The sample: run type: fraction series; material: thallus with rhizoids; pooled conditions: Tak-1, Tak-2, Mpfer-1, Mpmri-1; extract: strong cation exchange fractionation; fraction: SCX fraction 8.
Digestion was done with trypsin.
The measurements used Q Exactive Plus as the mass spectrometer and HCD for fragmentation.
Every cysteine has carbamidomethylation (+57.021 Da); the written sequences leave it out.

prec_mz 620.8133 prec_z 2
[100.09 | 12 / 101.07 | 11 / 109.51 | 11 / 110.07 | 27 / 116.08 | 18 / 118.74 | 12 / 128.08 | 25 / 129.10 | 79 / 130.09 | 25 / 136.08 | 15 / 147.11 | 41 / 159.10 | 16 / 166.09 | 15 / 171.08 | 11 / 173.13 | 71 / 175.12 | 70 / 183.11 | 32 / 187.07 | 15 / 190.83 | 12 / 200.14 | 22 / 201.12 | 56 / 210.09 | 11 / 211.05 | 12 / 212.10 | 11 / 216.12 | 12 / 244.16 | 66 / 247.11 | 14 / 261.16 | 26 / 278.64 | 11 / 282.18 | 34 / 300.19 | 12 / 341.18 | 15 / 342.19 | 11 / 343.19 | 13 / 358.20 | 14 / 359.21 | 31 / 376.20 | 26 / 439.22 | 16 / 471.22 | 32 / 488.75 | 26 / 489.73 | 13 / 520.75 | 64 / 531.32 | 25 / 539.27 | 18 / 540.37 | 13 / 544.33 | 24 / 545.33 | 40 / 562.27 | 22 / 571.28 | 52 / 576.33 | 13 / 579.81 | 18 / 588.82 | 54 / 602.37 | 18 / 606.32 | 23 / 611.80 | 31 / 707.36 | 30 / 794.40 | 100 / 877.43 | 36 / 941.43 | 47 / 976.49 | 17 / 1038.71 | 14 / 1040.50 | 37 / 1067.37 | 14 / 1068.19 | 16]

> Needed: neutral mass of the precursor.
1239.612 Da, the result of (m/z minus 1.00728) times 2.

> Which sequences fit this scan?
1. VTVM[Oxidation]STSESKR (confidence 99%)

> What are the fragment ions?
794.40 (y7); 173.13 (a2); 175.12 (y1); 520.75 (y9^2); 201.12 (b2); 588.82 (precursor-64^2); 571.28 (y10^2); 941.43 (y8); 1040.50 (y9); 877.43 (y8-64); 282.18 (b3-18); 471.22 (y8^2); 183.11 (b2-18); 611.80 (precursor-18^2); 707.36 (y6); 488.75 (y9-64^2); 606.32 (y5); 562.27 (y10-18^2); 247.11 (int VM[Oxidation]); 300.19 (b3)

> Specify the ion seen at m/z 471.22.
The ion at m/z 471.22 is y8^2, corresponding to the last 8 residues (MSTSESKR), charge 2+.